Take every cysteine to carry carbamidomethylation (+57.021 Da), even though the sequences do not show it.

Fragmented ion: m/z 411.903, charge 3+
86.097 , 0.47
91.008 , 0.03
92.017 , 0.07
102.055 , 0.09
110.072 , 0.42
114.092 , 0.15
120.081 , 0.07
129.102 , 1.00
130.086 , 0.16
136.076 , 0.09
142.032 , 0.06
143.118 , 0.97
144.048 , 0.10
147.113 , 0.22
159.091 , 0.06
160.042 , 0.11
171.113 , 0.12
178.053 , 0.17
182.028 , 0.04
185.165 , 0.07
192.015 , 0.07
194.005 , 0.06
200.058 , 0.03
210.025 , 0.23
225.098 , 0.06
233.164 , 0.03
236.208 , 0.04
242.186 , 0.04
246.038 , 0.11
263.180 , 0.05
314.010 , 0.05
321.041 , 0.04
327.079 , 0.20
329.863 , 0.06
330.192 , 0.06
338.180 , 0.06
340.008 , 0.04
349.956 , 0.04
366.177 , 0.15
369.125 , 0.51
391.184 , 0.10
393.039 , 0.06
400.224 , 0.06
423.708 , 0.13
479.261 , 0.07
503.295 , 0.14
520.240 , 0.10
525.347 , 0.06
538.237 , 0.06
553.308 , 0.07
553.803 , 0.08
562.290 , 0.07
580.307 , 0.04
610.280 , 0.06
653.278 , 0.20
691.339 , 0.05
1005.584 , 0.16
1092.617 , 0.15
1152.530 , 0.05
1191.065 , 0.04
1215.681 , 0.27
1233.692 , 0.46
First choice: IS(fo)HLTEHLKK (toss-up); (fo)-ISHLTEHLKK (toss-up)
The doubt is over which residue is modified.
Protein's organism: Flavobacterium johnsoniae
Matched peaks, assuming the first:
m/z 129.102: y(1)-H2O
m/z 86.097: immonium L/I
m/z 1233.692: p
m/z 110.072: immonium H
m/z 147.113: y(1)
m/z 130.086: y(1)-NH3
m/z 1005.584: y(8)
m/z 366.177: b(3)
m/z 503.295: y(8)^2+
m/z 423.708: b(7)^2+
m/z 102.055: immonium E
m/z 479.261: b(4)
m/z 525.347: y(4)
m/z 338.180: a(3)
m/z 691.339: b(6)-H2O
m/z 263.180: y(4)^2+
m/z 580.307: b(5)

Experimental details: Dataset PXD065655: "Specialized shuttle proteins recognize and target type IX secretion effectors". Sampled organism(s): Flavobacterium johnsoniae. Sample conditions: strain: CJ1827 (streptomycin-resistant derivative of ATCC 17061); material: cell lysate; medium: Casitone Yeast Extract (CYE); extract: anti-GFP co-immunoprecipitation after DSSO cross-linking. Enzymatic digestion was performed using trypsin. The experiment used Q Exactive Plus as its mass spectrometer. Fragment m/z values are singly charged equivalents where a charge could be assigned, and as recorded otherwise.